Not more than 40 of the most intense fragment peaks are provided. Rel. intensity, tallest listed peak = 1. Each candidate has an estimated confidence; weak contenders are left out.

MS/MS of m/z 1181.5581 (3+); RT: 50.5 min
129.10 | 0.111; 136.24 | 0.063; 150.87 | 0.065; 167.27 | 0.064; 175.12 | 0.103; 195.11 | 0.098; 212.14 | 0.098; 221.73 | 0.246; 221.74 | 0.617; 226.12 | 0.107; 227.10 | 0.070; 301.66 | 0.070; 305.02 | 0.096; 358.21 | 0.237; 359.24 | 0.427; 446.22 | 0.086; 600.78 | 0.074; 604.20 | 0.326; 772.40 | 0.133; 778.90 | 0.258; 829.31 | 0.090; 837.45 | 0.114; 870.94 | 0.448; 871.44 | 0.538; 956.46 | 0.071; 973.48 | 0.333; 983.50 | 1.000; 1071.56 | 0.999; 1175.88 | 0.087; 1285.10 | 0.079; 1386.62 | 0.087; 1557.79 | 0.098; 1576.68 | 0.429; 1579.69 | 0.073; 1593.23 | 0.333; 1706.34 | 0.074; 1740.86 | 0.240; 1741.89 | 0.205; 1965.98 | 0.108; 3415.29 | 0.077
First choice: KTQPSMVSNPGSC[Carbamidomethyl]SDPQPSPEMKPHSYLDAIR as its M+1 isotope
P(correct): 90%
Next best: nothing close
Modified residues: carbamidomethylation on C13
Molecular formula: C149H237N43O51S3
Calculated monoisotopic mass: 3540.6436 Da
Bond coverage: 10 of 31
Species: Homo sapiens
Measured neutral mass: 3541.652 Da (M+1 peak)
Annotated peaks:
y1 +R	175.12
y3 +AI	359.24
y7	837.45
y9 +PH	1071.56
y13++	778.90
y15 +PS	1740.86
y15++	870.94
y17 +PQ	1965.98
y17++	983.50
y23++	1285.10
b3 +KTQ	358.21
b7	772.40
b9 +SN	973.48
b15	1576.68
b2-H2O	212.14
int QP	226.12
int PE	227.10
int PGSC[Carbamidomethyl]SD	604.20
y15++ isotope	871.44

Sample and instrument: The sample was prepared from Homo sapiens. Sample conditions: material: kidney tissue; method: LC-MS/MS, Q Exactive HF. Protein digestion was performed with trypsin. Ions fragmented via HCD.